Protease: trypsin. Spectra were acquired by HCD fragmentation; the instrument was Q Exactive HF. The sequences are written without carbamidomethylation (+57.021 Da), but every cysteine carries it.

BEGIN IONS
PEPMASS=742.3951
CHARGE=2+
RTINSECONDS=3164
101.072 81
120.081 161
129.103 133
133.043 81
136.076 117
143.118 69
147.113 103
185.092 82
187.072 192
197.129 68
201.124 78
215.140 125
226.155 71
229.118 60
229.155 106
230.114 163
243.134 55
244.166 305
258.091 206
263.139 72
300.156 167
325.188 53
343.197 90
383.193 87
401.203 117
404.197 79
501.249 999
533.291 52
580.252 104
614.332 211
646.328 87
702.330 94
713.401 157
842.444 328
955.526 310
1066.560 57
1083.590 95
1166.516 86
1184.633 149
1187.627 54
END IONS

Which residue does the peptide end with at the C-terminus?
Lysine [K].

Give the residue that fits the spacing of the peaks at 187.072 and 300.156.
Gap 113.084: leucine or isoleucine (L/I), residue mass 113.084.

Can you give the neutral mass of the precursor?
Applying (m/z − 1.00728) × 2 yields 1482.776 Da.

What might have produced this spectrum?
GEITQLEVIPCPK (firm)

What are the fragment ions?
101.072 [Imm-Q], 129.103 [y1-H2O], 133.043 [Imm-C(cam)], 147.113 [y1], 187.072 [b2], 197.129 [int IT-H2O], 201.124 [int EV-CO], 215.140 [int IT], 226.155 [y2-H2O], 229.118 [int EV], 230.114 [int TQ], 243.134 [int EI], 244.166 [y2], 258.091 [int PC], 300.156 [b3], 325.188 [int ITQ-H2O], 343.197 [int ITQ], 383.193 [b4-H2O], 401.203 [b4], 404.197 [y3], 501.249 [y4], 533.291 [y9-H2O 2+], 614.332 [y5], 713.401 [y6], 842.444 [y7], 955.526 [y8], 1066.560 [y9-NH3], 1083.590 [y9], 1184.633 [y10]